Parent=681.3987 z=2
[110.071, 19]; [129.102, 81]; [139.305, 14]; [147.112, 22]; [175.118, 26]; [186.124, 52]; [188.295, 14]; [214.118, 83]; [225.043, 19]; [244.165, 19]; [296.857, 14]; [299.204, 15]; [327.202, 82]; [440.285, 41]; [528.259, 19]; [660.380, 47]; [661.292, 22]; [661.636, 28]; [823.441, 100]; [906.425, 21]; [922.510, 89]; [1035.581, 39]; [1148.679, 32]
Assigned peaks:
y1 175.12
y7 660.38
y8 823.44
y9 922.51
y11 1148.68
b2 214.12
b3 327.20
b4 440.29
a2 186.12
a3 299.20
Best hit: NVLLVYGGGSVKR, probability 99%
Monoisotopic mass: 1360.7827 Da
Precursor error: +0.1 ppm
Matched intensity: 63%
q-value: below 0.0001
From protein: YugJ (BATR1942_13530, A0ABN3ZCA4)
Protein positions: 32-44
Organism: Bacillus atrophaeus
Residues the ladder does not order: N1-V2, G7-K12

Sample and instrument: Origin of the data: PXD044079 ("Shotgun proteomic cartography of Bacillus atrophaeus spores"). Sample organism: Bacillus atrophaeus ATCC 9372. Experimental condition: strain: ATCC 9372; material: spores; extract: SDS-PAGE single band, trypsin digest. Digestion was done with trypsin. MS/MS acquired on Q Exactive HF.